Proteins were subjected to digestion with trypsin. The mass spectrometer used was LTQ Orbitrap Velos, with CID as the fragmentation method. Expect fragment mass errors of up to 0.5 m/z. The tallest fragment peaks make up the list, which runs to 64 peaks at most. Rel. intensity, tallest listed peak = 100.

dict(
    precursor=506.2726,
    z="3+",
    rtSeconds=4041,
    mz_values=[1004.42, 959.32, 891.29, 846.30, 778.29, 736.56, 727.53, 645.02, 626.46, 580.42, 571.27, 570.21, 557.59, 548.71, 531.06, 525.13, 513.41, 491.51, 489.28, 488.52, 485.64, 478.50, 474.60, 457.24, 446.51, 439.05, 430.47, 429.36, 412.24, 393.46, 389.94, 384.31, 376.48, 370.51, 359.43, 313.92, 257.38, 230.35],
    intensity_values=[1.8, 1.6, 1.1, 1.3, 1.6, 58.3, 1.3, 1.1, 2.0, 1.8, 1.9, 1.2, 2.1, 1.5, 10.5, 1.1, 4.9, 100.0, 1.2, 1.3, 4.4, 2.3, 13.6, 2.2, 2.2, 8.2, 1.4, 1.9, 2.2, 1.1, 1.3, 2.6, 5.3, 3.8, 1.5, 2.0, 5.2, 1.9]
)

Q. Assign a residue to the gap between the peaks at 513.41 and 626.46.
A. That is a gap of 113.05, so it matches leucine or isoleucine (L/I) (residue mass 113.08).

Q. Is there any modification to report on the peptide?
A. Yes, this peptide has N-ethylmaleimide on C1, N-ethylmaleimide on C2 and a TMT 6/10/11-plex tag on K9.

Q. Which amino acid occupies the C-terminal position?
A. K = lysine.

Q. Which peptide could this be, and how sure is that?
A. C[Nethylmaleimide]C[Nethylmaleimide]LAHLLHK[TMT6plex]
Certainty: 0.99

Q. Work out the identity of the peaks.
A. 376.48 [y(1)], 513.41 [y(2)], 257.38 [y(2)^2], 626.46 [y(3)], 313.92 [y(3)^2], 370.51 [y(4)^2], 439.05 [y(5)^2], 474.60 [y(6)^2], 531.06 [y(7)^2], 457.24 [b(2)], 446.51 [b(6)^2]